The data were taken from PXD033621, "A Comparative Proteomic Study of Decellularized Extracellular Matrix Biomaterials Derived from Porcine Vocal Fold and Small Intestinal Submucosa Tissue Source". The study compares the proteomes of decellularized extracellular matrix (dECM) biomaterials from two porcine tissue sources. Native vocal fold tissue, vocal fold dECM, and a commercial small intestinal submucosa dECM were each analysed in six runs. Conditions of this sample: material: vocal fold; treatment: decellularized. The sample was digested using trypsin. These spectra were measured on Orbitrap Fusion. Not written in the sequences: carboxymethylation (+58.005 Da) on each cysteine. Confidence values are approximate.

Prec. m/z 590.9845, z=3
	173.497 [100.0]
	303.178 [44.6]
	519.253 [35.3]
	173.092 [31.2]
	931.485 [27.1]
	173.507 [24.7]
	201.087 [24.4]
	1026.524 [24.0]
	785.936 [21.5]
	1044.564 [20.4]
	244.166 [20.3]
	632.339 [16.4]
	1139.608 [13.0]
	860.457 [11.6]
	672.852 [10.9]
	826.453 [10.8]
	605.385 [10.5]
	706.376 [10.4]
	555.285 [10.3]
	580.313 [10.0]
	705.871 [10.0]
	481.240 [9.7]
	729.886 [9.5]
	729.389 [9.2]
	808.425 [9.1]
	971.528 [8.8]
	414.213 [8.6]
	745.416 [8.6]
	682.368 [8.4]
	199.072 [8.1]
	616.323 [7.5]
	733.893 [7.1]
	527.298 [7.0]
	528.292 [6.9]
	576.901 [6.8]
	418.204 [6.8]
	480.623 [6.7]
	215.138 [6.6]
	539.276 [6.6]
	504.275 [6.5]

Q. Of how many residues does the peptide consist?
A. Its length is 15 residues.

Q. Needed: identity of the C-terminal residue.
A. Arginine, i.e. R.

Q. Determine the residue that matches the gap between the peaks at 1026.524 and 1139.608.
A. For a gap of 113.084, the match is leucine or isoleucine (L/I), with residue mass 113.084.

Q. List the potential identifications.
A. AEIIYHLADLLTDQR [high]

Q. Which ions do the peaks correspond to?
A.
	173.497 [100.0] n/a
	303.178 [44.6] y2
	519.253 [35.3] y4
	173.092 [31.2] a2
	931.485 [27.1] y8
	173.507 [24.7] n/a
	201.087 [24.4] b2
	1026.524 [24.0] b9
	785.936 [21.5] y13++
	1044.564 [20.4] y9
	244.166 [20.3] n/a
	632.339 [16.4] y5
	1139.608 [13.0] b10
	860.457 [11.6] y7
	672.852 [10.9] y11++
	826.453 [10.8] n/a
	605.385 [10.5] n/a
	706.376 [10.4] n/a
	555.285 [10.3] n/a
	580.313 [10.0] n/a
	705.871 [10.0] n/a
	481.240 [9.7] n/a
	729.886 [9.5] y12++ isotope
	729.389 [9.2] y12++
	808.425 [9.1] n/a
	971.528 [8.8] n/a
	414.213 [8.6] internal-IYH
	745.416 [8.6] y6
	682.368 [8.4] n/a
	199.072 [8.1] n/a
	616.323 [7.5] n/a
	733.893 [7.1] n/a
	527.298 [7.0] internal-IIYH
	528.292 [6.9] n/a
	576.901 [6.8] n/a
	418.204 [6.8] y3
	480.623 [6.7] n/a
	215.138 [6.6] internal-LT
	539.276 [6.6] n/a
	504.275 [6.5] n/a

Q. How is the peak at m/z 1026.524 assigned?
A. At m/z 1026.524: b9, corresponding to the first 9 residues (AEIIYHLAD), charge 1+.

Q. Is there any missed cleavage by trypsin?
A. No, none.

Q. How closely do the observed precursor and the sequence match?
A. theoretical_mz=590.9843; error=+0.3 ppm.